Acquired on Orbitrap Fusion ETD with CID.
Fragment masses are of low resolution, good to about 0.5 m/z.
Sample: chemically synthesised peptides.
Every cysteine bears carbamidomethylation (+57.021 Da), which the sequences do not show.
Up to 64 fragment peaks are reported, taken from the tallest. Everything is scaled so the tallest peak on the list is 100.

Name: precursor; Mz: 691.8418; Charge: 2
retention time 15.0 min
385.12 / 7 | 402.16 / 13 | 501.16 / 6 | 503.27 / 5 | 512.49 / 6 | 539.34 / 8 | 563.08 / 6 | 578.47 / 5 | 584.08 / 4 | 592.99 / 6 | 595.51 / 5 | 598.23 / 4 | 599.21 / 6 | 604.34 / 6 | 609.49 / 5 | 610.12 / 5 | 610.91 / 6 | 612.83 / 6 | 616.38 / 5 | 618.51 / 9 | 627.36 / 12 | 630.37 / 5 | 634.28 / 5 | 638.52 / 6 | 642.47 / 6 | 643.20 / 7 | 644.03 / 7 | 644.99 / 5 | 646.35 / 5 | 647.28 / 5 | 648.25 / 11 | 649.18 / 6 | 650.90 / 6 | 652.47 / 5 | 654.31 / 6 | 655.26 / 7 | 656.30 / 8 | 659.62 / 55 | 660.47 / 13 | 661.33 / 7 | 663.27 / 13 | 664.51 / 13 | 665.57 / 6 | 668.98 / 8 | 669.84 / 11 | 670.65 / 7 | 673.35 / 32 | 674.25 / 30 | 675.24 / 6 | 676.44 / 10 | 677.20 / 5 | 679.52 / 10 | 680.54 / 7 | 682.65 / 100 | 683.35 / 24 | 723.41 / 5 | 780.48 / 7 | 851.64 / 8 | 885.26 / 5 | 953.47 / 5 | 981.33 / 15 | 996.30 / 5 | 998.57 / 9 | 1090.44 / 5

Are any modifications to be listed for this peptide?
Yes. Present: oxidation on M5.

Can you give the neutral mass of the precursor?
Mass (neutral) 1381.669 Da, computed as (m/z − 1.00728) × 2.

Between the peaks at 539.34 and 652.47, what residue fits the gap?
Spacing 113.13 -> leucine or isoleucine (L/I), residue mass 113.08.

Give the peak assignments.
682.65 -> parent-H2O 2+ | 981.33 -> b(10) | 402.16 -> y(4) | 998.57 -> y(10) | 851.64 -> y(9) | 539.34 -> y(5) | 780.48 -> y(8) | 723.41 -> y(7) | 652.47 -> y(6)

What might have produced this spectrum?
PTADM(+15.99)AGALHPSAK [0.99]